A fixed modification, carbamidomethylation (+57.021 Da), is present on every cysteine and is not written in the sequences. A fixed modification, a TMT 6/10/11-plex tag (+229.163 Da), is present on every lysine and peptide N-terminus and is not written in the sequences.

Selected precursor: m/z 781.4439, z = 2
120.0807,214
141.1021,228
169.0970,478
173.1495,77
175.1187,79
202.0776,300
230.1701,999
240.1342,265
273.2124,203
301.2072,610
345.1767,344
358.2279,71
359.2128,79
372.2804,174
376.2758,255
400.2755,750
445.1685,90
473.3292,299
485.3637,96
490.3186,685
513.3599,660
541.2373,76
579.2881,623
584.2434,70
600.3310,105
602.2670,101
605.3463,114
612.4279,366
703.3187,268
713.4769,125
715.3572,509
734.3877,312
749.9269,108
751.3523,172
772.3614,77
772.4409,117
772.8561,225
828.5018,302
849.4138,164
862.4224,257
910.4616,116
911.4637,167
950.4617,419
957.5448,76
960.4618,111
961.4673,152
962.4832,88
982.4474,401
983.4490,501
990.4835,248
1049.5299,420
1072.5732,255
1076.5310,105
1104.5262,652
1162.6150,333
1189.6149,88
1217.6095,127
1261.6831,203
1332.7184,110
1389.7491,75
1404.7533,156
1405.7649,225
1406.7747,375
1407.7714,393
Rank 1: AVIVTDEN[Deamidated]NK
Posterior probability: 99%
Competing matches: none found
Modifications: deamidation on N8 | Chemical formula: C62[13C]8H118N14[15N]2O23 | Calculated monoisotopic mass: 1560.8765 Da | Intensity explained: 45% | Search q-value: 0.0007 | Residues whose order the peaks leave open: none
Annotation:
376.28  y1
490.32  y2
605.35  y3
734.39  y4
849.41  y5
950.46  y6
1049.53  y7
1162.62  y8
1261.68  y9
301.21  b1
400.28  b2
513.36  b3
612.43  b4
713.48  b5
828.50  b6
957.54  b7
1072.57  b8
273.21  a1
372.28  a2
485.36  a3
772.44  precursor-H2O++
230.17  intact tag

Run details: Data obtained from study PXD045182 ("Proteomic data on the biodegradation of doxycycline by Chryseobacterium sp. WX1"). organism=Chryseobacterium sp. P567. Experimental condition: strain: WX1; material: cells; time: 24 h; medium: doxycycline degradation medium. Proteolysis was carried out with trypsin. Fragmentation by HCD; spectra measured on Orbitrap Exploris 480.